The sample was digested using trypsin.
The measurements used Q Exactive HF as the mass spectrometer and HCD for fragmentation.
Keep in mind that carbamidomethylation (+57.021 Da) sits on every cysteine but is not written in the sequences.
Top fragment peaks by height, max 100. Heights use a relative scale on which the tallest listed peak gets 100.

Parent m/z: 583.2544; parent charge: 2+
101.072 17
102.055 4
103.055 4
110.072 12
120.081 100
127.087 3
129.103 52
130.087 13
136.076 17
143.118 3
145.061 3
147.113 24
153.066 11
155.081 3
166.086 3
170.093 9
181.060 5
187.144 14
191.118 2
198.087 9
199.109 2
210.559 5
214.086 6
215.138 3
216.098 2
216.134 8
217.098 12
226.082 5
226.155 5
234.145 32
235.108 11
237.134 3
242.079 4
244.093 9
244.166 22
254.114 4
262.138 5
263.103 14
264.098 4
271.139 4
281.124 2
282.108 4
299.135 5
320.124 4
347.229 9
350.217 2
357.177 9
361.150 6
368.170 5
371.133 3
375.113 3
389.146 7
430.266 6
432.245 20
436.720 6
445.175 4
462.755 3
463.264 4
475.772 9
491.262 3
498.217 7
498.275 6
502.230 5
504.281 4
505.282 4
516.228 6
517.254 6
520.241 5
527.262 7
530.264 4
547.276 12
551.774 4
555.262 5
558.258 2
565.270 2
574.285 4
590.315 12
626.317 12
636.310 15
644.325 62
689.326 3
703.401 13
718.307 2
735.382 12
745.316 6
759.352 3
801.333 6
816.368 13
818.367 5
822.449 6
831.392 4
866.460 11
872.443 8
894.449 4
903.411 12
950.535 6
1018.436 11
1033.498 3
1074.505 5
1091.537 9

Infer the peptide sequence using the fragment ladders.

Neutral precursor mass: 1164.494 Da, from m/z 583.2544 at charge 2+.

Starting from water plus a proton (19.018), the y series reads from the C-terminus:
y1 147.113: +128.095 = K
y2 262.138: +115.025 = D
y4 432.245: +170.107 = a gap that fits A + V, or G + L/I (order open)
y5 547.276: +115.031 = possibly D
y6 644.325: +97.049 = P
y7 759.352: +115.027 = D
y9 903.411: +144.059 = a gap that fits G + S (order open)
y10 1018.436: +115.025 = D
Subtracting the last y ion from MH+: 147.07 = F

In the b series, reading runs from the N-terminus and begins at a proton (1.007):
b2 263.103: +262.096 = a gap that fits D + F, or M + M (order open)
b3 320.124: +57.021 = G

From b 320.124, y 759.352 and the neutral mass: 87.03 = S

Partial sequence: FDGSDP{115.031}{170.107}DK.

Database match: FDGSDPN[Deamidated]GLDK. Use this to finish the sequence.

- N[Deamidated]: calculated 115.027, observed 115.031
- GL: calculated 170.106, observed 170.107
Total: 1164.493 Da calculated, 1164.494 Da from the precursor.

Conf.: very high, 99%
Fragment assignments: immonium F (120.081); y1-H2O (129.103); y1-NH3 (130.087); y1 (147.113); a2 (235.108); y2 (262.138); b2 (263.103); b3 (320.124); DGSD internal (375.113); b4-H2O (389.146); y4 (432.245); PN[Deamidated]GLD internal (498.217); y5 (547.276); y6-H2O (626.317); y6 (644.325); y7 (759.352); y9 (903.411); y10 (1018.436)